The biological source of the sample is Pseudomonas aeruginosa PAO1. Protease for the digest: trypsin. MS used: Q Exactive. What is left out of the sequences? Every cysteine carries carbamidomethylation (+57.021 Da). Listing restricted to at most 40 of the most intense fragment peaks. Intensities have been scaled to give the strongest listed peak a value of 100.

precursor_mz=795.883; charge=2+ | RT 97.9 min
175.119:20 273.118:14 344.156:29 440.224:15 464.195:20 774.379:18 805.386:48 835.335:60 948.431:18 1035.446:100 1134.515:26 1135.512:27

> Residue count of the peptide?
A total of 15 residues.

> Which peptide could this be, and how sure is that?
- SANALVSLGQADCER	99%

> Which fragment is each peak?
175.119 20 y1
273.118 14 b3
344.156 29 b4
440.224 15 none
464.195 20 y3
774.379 18 none
805.386 48 none
835.335 60 y7
948.431 18 y8
1035.446 100 y9
1134.515 26 y10
1135.512 27 y10 13C